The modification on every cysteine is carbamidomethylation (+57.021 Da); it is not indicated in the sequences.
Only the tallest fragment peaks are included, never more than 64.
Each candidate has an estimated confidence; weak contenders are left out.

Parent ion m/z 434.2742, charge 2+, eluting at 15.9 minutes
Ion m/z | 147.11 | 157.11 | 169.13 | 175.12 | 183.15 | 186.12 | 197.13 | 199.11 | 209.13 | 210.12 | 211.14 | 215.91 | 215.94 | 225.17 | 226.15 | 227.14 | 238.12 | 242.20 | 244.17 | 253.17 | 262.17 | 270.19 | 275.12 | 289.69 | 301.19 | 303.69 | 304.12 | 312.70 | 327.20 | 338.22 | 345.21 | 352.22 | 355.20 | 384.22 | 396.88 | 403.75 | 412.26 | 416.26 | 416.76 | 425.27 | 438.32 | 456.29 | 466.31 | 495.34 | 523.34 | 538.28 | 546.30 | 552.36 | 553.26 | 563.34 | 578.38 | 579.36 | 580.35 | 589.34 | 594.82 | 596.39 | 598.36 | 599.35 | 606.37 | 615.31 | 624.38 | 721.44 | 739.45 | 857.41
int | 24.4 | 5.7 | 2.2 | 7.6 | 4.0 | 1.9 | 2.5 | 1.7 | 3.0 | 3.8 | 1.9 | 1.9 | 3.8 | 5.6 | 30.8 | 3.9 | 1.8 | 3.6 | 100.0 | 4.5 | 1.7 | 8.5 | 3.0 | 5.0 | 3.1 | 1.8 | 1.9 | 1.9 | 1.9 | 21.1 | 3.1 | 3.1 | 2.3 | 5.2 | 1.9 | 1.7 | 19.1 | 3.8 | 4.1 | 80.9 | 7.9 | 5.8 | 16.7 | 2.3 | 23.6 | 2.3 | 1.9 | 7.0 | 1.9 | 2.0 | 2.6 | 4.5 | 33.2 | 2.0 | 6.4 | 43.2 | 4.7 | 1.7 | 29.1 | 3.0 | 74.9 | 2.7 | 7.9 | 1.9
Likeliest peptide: RLPVGTPK
Conf.: confident, 99%
Mods: none | Chemical formula: C39H70N12O10 | Mass error: +0.1 ppm | Protein match: Secretogranin-2 (SCG2, P20616) | Position in protein: 564-571 | Precursor neutral mass: 866.534 Da
Identified fragments: 147.11 -> y1, 169.13 -> internal-PV-CO, 183.15 -> internal-LP-CO, 197.13 -> internal-PV, 199.11 -> internal-TP, 211.14 -> internal-LP, 226.15 -> y2-H2O, 227.14 -> y2-NH3, 242.20 -> a2, 244.17 -> y2, 253.17 -> b2-NH3, 262.17 -> b5++, 270.19 -> b2, 303.69 -> b6-H2O++, 312.70 -> b6++, 327.20 -> y3-H2O, 345.21 -> y3, 352.22 -> b7-H2O++, 425.27 -> precursor-H2O++, 438.32 -> a4, 466.31 -> b4, 495.34 -> a5, 523.34 -> b5, 596.39 -> a6, 598.36 -> y6, 606.37 -> b6-H2O, 624.38 -> b6, 721.44 -> b7

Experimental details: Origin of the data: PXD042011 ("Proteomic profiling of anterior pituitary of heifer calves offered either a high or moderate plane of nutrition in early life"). The sample derives from Bos taurus. Recorded for this sample: material: anterior pituitary; time: 21 weeks of age. The digest was prepared with trypsin. Spectra were recorded on Q Exactive HF using HCD fragmentation.